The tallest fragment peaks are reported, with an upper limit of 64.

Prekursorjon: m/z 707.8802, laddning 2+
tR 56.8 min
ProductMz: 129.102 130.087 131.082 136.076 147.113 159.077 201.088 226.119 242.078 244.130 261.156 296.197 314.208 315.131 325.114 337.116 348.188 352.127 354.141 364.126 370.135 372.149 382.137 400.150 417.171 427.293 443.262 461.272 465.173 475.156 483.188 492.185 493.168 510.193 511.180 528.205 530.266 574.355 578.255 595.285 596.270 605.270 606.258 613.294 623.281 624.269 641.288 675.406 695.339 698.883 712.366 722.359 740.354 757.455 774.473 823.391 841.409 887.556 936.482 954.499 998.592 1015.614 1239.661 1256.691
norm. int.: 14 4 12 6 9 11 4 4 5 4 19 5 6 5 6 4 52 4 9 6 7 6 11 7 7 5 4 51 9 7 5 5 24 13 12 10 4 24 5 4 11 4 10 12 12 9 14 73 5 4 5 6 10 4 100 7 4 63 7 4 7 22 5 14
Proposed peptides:
#1 GTD[Dehydrated]GSQIVTILSNK - 0.45
#2 GTDGS[Dehydrated]QIVTILSNK - 0.45
The peaks do not settle the modification site.
Fragment annotation, taking the likeliest candidate: 147.113 y(1)+ | 261.156 y(2)+ | 348.188 y(3)+ | 461.272 y(4)+ | 574.355 y(5)+ | 675.406 y(6)+ | 774.473 y(7)+ | 887.556 y(8)+ | 1015.614 y(9)+ | 1256.691 y(12)+ | 159.077 b(2)+ | 400.150 b(5)+ | 528.205 b(6)+ | 641.288 b(7)+ | 740.354 b(8)+ | 841.409 b(9)+ | 954.499 b(10)+ | 129.102 y(1)-H2O+ | 130.087 y(1)-NH3+ | 244.130 y(2)-NH3+ | 443.262 y(4)-H2O+ | 757.455 y(7)-NH3+ | 998.592 y(9)-NH3+ | 1239.661 y(12)-NH3+ | 382.137 b(5)-H2O+ | 510.193 b(6)-H2O+ | 511.180 b(6)-NH3+ | 623.281 b(7)-H2O+ | 624.269 b(7)-NH3+ | 823.391 b(9)-H2O+ | 936.482 b(10)-H2O+ | 131.082 a(2)+ | 613.294 a(7)+ | 712.366 a(8)+ | 698.883 parent-H2O++ | 242.078 int(D[Dehydrated]GS) | 296.197 int(IVT-H2O) | 314.208 int(IVT) | 370.135 int(D[Dehydrated]GSQ) | 427.293 int(IVTI)

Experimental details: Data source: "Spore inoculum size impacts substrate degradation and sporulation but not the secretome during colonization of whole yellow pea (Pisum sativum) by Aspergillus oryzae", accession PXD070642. Species listed for the study: Lathyrus oleraceus and Aspergillus oryzae RIB40. Experimental condition: material: aqueous extract of colonized pea; time: 7 days; medium: whole yellow pea (solid-state fermentation). The protein sample was treated with trypsin for digestion. Instrument for these spectra: Orbitrap Exploris 480.